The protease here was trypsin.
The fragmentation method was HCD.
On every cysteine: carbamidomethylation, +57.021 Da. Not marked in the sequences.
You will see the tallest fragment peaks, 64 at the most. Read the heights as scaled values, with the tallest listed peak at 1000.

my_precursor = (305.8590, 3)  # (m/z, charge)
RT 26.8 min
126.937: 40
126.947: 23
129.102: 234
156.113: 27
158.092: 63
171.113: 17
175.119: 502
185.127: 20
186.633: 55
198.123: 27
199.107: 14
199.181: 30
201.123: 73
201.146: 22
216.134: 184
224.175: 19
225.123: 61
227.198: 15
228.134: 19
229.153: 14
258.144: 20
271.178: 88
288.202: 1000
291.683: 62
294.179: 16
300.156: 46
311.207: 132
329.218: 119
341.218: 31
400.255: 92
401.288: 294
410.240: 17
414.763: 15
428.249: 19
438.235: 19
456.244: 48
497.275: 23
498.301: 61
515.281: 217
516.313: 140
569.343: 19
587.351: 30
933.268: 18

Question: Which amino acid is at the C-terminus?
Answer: R, arginine.

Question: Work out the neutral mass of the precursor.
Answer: (m/z − 1.00728) × 3 = 914.555 Da.

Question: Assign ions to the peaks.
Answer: y1 (175.12), y2 (288.20), y3 (401.29), y3(2+) (201.15), y4 (516.31), y5 (587.35), y5(2+) (294.18), b2 (216.13), b3 (329.22), b4 (400.26), b5 (515.28), b5(2+) (258.14), y1-NH3 (158.09), y2-NH3 (271.18), y4-H2O (498.30), y5-H2O (569.34), b2-H2O (198.12), b2-NH3 (199.11), b3-H2O (311.21), b5-H2O (497.28), int(LA) (185.13), int(LAD) (300.16), int(KLAD) (428.25)

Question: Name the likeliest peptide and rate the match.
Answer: SKLADLLR
Assignment confidence: secure, 99%